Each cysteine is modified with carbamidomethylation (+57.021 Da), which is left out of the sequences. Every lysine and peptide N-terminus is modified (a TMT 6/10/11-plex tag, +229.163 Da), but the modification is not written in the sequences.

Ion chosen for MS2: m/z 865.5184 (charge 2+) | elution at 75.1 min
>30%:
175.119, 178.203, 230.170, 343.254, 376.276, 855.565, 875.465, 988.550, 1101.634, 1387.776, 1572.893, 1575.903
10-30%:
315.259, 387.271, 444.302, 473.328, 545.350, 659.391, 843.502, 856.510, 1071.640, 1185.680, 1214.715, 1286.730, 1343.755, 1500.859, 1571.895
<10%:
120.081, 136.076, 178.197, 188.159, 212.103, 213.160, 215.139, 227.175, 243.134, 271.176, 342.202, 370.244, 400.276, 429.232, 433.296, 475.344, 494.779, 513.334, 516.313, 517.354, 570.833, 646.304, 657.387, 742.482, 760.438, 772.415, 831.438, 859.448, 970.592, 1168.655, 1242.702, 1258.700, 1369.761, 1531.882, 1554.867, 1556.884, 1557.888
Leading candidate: LTTNTDLILEVLR, 0.99
Modifications: only the fixed ones; Chemical formula: C74[13C]4H137N18[15N]O24; Calculated monoisotopic mass: 1729.0188 Da; Precursor error: +2.0 ppm; Share of listed intensity explained: 64%; Bonds covered: 11 of 12; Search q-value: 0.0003; Taxon: Mus musculus; Neutral mass: 1729.022 Da
Labelled peaks: y1 = 175.119, int. VL = 213.160, int. LE-CO = 215.139, int. LI = 227.175, intact tag = 230.170, int. LE = 243.134, y2-NH3 = 271.176, a1 = 315.259, int. DLI = 342.202, b1 = 343.254, y3-NH3 = 370.244, y3 = 387.271, b2 = 444.302, y4 = 516.313, a3 = 517.354, b3 = 545.350, b4 = 659.391, y6 = 742.482, b5 = 760.438, y7 = 855.565, p-H2O(2+) = 856.510, b6 = 875.465, y8 = 970.592, b7 = 988.550, y9 = 1071.640, b8 = 1101.634, y10-NH3 = 1168.655, y10 = 1185.680, b9 = 1214.715, y11 = 1286.730, b10 = 1343.755, y12-H2O = 1369.761, y12 = 1387.776

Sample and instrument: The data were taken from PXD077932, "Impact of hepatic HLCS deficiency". Derived from Mus musculus. Sample details: run type: fraction series; material: liver; genotype: Hlcs floxed; time: 24 h fasted; tmt mix: eGFP-injected control and iCre-injected Hlcs liver knockout; fraction: 9. Enzyme: trypsin. The instrument in this experiment was Orbitrap Fusion Lumos; ions were fragmented by HCD.